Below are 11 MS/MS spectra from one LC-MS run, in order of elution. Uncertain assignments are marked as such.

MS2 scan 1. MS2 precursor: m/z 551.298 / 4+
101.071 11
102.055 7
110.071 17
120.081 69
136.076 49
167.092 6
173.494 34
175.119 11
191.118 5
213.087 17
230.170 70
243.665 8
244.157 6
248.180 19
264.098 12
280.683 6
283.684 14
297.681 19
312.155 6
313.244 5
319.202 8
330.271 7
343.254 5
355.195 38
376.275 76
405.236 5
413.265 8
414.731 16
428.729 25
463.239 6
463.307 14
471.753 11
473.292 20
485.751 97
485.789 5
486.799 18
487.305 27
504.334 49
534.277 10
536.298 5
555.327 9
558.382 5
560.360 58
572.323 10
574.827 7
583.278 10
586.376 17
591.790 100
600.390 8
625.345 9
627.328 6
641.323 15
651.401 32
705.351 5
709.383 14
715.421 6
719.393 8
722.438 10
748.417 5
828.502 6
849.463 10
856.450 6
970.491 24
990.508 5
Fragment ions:
376.275 → y1
504.334 → y2
651.401 → y3
722.438 → y4
343.254 → b1
297.681 → b3++
709.383 → b4
355.195 → b4++
856.450 → b5
428.729 → b5++
970.491 → b6
485.751 → b6++
534.277 → b7++
591.790 → b8++
641.323 → b9++
705.351 → b10++
487.305 → y2-NH3
244.157 → y2-NH3++
583.278 → b8-NH3++
213.087 → int(PD)
312.155 → int(PDV)
101.071 → imm Q
110.071 → imm H
120.081 → imm F
230.170 → cleaved tag
Best hit: (tmt)-LGH(cam)DFNPDVQAAFQK(tmt) (75%)
Neutral mass: 2201.163 Da

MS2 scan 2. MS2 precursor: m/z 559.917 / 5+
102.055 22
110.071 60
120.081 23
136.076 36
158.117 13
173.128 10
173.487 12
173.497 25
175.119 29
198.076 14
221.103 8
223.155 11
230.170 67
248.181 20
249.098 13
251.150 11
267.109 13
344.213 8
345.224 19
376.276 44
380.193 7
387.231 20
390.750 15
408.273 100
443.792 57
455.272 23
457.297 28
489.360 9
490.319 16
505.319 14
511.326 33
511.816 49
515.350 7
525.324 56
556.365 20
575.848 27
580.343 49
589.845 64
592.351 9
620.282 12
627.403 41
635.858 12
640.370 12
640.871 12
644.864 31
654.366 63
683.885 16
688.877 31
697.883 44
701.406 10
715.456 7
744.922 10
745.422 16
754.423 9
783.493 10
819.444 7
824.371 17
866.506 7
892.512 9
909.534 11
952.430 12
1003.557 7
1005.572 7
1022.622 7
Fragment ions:
175.119 → y1
390.750 → y4++
909.534 → y5
455.272 → y5++
1022.622 → y6
511.816 → y6++
580.343 → y7++
387.231 → y7+++
644.864 → y8++
701.406 → y9++
744.922 → y10++
408.273 → b3++
443.792 → b4++
525.324 → b5++
589.845 → b6++
654.366 → b7++
697.883 → b8++
754.423 → b9++
515.350 → y2-NH3
892.512 → y5-NH3
635.858 → y8-H2O++
688.877 → b8-H2O++
745.422 → b9-H2O++
223.155 → int(HL-CO)
249.098 → int(EH-H2O)
251.150 → int(HL)
267.109 → int(EH)
380.193 → int(LEH)
102.055 → imm E
110.071 → imm H
120.081 → imm F
136.076 → imm Y
230.170 → cleaved tag
Best hit: (tmt)-LK(tmt)N(deam)AYEESLEHLETFK(tmt)R (95%)
Backbone bonds with an ion: 12 of 16
Neutral mass: 2794.549 Da
Order taken from the database: L1-N3, T14-K16

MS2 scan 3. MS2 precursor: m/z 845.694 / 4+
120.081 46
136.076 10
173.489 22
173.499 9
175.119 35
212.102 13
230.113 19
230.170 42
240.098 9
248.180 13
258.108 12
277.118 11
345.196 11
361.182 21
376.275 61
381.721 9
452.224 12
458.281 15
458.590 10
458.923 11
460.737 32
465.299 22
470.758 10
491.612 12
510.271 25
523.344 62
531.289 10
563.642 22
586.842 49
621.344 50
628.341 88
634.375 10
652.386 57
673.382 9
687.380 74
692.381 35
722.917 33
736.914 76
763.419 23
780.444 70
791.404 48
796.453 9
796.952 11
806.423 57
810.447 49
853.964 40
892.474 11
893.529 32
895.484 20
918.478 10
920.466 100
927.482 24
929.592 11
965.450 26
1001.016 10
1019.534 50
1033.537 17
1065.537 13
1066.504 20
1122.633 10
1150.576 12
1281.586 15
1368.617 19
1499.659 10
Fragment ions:
376.275 → y1
523.344 → y2
652.386 → y3
780.444 → y4
893.529 → y5
1122.633 → y7
929.592 → b4
465.299 → b4++
586.842 → b7++
687.380 → b9++
458.590 → b9+++
736.914 → b10++
491.612 → b10+++
810.447 → b11++
853.964 → b12++
927.482 → b13++
1001.016 → b14++
1065.537 → b15++
634.375 → y3-H2O
763.419 → y4-NH3
381.721 → y4-H2O++
918.478 → b13-H2O++
212.102 → int(QT-H2O)
230.113 → int(QT)
240.098 → int(EQ-H2O)
258.108 → int(EQ)
277.118 → int(FE)
120.081 → imm F
230.170 → cleaved tag
458.923 → b9+++ 13C
Best hit: (tmt)-K(tmt)RADGAN(deam)SNVFSM(ox)FEQTQIQEFK(tmt) (95%)
Backbone bonds with an ion: 15 of 22
Neutral mass: 3378.747 Da
Order taken from the database: K1-D4, G5-N7, S8-N9, T17-Q18

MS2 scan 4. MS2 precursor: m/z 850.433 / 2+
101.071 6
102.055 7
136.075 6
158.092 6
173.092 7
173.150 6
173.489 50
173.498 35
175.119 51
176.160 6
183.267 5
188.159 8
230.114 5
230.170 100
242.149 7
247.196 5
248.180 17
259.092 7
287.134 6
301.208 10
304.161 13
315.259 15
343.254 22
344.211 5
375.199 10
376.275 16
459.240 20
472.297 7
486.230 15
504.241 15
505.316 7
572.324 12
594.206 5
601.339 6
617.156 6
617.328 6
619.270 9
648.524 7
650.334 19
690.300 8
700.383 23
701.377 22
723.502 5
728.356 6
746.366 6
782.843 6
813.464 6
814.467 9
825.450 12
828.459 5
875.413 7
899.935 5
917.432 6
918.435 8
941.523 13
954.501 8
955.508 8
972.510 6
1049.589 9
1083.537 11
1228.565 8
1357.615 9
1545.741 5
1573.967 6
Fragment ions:
175.119 → y1
304.161 → y2
375.199 → y3
504.241 → y4
617.328 → y5
746.366 → y6
875.413 → y7
1228.565 → y10
1357.615 → y11
343.254 → b1
472.297 → b2
601.339 → b3
825.450 → b5
954.501 → b6
1083.537 → b7
158.092 → y1-NH3
287.134 → y2-NH3
486.230 → y4-H2O
728.356 → y6-H2O
315.259 → a1
102.055 → imm E
230.170 → cleaved tag
955.508 → b6 13C
Best hit: (tmt)-IEELE(-h2o)EEIEAER (45%); alternatively (tmt)-IEELE(-h2o)EELEAER (45%)
I/L variants: identical fragment masses.
Neutral mass: 1698.851 Da

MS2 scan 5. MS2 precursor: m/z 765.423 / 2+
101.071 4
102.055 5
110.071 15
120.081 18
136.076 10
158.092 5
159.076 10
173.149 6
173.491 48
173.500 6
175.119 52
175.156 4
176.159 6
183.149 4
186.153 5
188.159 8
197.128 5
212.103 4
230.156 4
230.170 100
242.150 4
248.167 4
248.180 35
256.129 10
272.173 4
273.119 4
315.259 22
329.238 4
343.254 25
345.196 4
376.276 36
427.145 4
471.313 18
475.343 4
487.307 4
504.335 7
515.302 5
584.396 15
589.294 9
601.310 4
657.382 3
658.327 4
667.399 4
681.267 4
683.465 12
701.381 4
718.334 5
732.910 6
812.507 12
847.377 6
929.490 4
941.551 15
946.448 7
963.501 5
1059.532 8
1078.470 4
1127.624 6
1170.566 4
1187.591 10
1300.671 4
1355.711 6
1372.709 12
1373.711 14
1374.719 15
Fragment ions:
175.119 → y1
589.294 → y4
718.334 → y5
847.377 → y6
946.448 → y7
1059.532 → y8
1187.591 → y9
343.254 → b1
471.313 → b2
584.396 → b3
683.465 → b4
812.507 → b5
941.551 → b6
1127.624 → b7
158.092 → y1-NH3
273.119 → y2-NH3
1170.566 → y9-NH3
315.259 → a1
101.071 → imm Q
102.055 → imm E
230.170 → cleaved tag
Best hit: (tmt)-IQLVEEE(cam)LDR (75%)
Neutral mass: 1528.831 Da

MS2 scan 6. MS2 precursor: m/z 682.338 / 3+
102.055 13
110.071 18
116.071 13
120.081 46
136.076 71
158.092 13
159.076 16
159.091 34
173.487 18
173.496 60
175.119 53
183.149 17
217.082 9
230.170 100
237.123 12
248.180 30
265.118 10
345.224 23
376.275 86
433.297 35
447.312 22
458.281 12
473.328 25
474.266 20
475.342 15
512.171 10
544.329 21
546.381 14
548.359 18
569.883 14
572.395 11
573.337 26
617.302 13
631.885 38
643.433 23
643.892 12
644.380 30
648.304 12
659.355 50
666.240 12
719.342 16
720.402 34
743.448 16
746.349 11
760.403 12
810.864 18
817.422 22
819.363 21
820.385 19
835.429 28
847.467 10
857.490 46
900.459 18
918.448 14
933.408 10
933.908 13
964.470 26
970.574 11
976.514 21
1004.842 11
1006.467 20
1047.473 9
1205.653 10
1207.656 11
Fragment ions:
175.119 → y1
345.224 → y3
474.266 → y4
573.337 → y5
720.402 → y6
835.429 → y7
964.470 → y8
544.329 → b2
659.355 → b3
760.403 → b4
817.422 → b5
158.092 → y1-NH3
900.459 → b6-H2O
102.055 → imm E
120.081 → imm F
136.076 → imm Y
230.170 → cleaved tag
Best hit: (tmt)-NK(lac)DTGTYEDFVEGLR (75%)
Neutral mass: 2043.992 Da

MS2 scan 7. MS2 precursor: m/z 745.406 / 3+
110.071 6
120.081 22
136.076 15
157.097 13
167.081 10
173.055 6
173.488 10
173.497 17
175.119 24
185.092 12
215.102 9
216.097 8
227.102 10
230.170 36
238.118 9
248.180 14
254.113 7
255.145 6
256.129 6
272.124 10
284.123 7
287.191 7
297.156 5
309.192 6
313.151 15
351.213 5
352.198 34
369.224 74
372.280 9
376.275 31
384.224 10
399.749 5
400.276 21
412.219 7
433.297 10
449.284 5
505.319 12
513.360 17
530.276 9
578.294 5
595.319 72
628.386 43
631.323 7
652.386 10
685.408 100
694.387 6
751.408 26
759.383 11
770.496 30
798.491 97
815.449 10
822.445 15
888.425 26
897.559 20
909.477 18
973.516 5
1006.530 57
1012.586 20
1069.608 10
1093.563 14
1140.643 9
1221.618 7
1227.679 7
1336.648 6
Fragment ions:
175.119 → y1
369.224 → y3
595.319 → y5
694.387 → y6
751.408 → y7
822.445 → y8
909.477 → y9
1006.530 → y10
1093.563 → y11
1221.618 → y13
1336.648 → y14
287.191 → b1
400.276 → b2
513.360 → b3
628.386 → b4
685.408 → b5
798.491 → b6
897.559 → b7
1012.586 → b8
1069.608 → b9
1140.643 → b10
1227.679 → b11
255.145 → y2-NH3
351.213 → y3-H2O
352.198 → y3-NH3
578.294 → y5-NH3
372.280 → a2
770.496 → a6
157.097 → int(GV)
167.081 → int(SP-H2O)
173.055 → int(DG)
185.092 → int(SP)
215.102 → int(VN(deam))
216.097 → int(GAS)
227.102 → int(PE)
238.118 → int(ASP-H2O)
256.129 → int(ASP)
272.124 → int(VN(deam)G)
313.151 → int(GASP)
412.219 → int(PSAGV)
230.170 → cleaved tag
Best hit: (tmt)-GLLDGLVN(deam)GASPSAGVPEPPR at M+1 (90%)
Backbone bonds with an ion: 18 of 20
Neutral mass: 2233.196 Da (M+1 peak)
Order taken from the database: P17-E18

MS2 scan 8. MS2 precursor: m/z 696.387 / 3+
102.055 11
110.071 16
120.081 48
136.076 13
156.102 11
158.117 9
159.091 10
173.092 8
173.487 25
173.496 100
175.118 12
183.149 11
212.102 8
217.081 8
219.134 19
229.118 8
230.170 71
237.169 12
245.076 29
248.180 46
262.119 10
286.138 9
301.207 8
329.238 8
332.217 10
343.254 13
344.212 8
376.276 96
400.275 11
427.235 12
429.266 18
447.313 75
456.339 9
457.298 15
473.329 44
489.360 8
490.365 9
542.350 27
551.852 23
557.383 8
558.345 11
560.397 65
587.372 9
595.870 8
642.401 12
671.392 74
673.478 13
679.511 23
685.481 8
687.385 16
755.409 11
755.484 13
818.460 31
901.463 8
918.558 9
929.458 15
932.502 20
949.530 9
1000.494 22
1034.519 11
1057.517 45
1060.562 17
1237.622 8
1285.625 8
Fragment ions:
376.276 → y1
447.313 → y2
560.397 → y3
673.478 → y4
344.212 → b1
457.298 → b2
558.345 → b3
687.385 → b4
929.458 → b6
1000.494 → b7
1057.517 → b8
1285.625 → b10
901.463 → a6
286.138 → int(GLD)
102.055 → imm E
230.170 → cleaved tag
Best hit: (tmt)-NLTEE(-h2o)MAGLDEIIAK(tmt) (85%)
Backbone bonds with an ion: 12 of 14
Neutral mass: 2086.139 Da
Order taken from the database: E5-M6, L9-D10

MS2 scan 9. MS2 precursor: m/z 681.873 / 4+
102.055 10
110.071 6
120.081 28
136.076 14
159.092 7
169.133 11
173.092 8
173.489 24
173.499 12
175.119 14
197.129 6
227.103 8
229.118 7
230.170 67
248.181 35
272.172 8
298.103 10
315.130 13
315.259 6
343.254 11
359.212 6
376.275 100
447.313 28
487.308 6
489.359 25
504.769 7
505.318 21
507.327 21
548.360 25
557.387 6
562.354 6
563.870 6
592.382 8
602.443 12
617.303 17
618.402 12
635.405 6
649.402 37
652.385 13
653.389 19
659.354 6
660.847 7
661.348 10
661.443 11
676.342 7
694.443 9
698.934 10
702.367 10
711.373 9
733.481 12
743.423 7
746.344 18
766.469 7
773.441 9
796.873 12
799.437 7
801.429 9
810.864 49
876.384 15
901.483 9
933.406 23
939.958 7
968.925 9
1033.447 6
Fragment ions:
376.275 → y1
489.359 → y2
602.443 → y3
733.481 → y4
652.385 → y9++
343.254 → b1
557.387 → b3
694.443 → b4
660.847 → b10++
711.373 → b11++
939.958 → b15++
901.483 → y14-H2O++
702.367 → b11-H2O++
315.259 → a1
110.071 → imm H
120.081 → imm F
230.170 → cleaved tag
661.348 → b10++ 13C
Best hit: (tmt)-IITHPNFN(-nh3)GNTLDNDIMLIK(tmt) (25%); alternatively (tmt)-IITHPNFNGN(-nh3)TLDNDIMLIK(tmt) (25%); alternatively (tmt)-IITHPN(-nh3)FNGNTLDNDIMLIK(tmt) (20%)
Positional isomers that this scan does not fully resolve.
Neutral mass: 2723.463 Da

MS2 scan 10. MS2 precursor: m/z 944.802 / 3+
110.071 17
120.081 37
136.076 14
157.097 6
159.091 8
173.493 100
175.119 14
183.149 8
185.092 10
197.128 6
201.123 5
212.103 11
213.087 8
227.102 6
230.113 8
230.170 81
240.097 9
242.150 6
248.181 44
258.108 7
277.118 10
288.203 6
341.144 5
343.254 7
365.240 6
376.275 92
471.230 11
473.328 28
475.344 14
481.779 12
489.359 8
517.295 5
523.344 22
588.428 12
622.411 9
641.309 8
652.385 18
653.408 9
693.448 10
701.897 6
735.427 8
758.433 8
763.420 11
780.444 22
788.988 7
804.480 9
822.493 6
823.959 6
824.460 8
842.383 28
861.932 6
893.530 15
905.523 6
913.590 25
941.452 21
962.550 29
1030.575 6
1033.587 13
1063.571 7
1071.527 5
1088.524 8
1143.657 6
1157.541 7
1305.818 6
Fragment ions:
376.275 → y1
523.344 → y2
652.385 → y3
780.444 → y4
893.530 → y5
641.309 → b5
842.383 → b7
941.452 → b8
1088.524 → b9
763.420 → y4-NH3
1157.541 → b10-H2O
120.081 → imm F
230.170 → cleaved tag
Best hit: (tmt)-ADGAN(-nh3)SNVFSMFEQTQIQEFK(tmt) (35%)
Neutral mass: 2831.384 Da

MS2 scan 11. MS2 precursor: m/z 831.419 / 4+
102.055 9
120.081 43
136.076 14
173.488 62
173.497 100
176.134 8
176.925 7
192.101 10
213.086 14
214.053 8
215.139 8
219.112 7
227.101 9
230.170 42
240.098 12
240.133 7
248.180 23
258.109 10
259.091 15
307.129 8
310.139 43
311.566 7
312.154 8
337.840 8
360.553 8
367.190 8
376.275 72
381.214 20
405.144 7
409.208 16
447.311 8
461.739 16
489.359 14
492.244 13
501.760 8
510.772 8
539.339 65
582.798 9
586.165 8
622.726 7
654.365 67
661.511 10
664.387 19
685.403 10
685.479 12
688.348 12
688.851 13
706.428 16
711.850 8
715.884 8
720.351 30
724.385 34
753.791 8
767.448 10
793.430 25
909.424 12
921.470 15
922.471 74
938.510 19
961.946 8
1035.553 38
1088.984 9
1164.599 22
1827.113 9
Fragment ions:
376.275 → y1
539.339 → y2
654.365 → y3
767.448 → y4
938.510 → y6
724.385 → y11++
664.387 → b3
793.430 → b4
922.471 → b5
461.739 → b5++
1035.553 → b6
1164.599 → b7
582.798 → b7++
720.351 → b9++
213.086 → int(PD)
219.112 → int(FA)
240.098 → int(EQ-H2O)
258.109 → int(EQ)
259.091 → int(EE)
310.139 → int(PPD)
312.154 → int(PDV)
405.144 → int(EQM(ox))
409.208 → int(PPDV)
102.055 → imm E
120.081 → imm F
136.076 → imm Y
230.170 → cleaved tag
Best hit: (tmt)-FSK(lac)EEIEQM(ox)FAAFPPDVTGNLDYK(tmt) (75%)
Neutral mass: 3321.647 Da

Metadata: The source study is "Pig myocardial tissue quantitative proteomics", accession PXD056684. Taxon: Sus scrofa domesticus. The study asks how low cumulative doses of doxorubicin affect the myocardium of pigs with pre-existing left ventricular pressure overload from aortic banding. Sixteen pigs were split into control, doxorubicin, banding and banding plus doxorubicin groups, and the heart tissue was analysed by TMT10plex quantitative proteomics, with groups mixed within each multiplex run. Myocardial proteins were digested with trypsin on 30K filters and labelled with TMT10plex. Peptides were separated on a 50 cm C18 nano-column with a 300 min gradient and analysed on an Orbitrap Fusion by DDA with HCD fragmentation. Experimental condition: strain: Large White; material: myocardial tissue. Protein cleavage by trypsin. Acquisition: HCD on Orbitrap Fusion.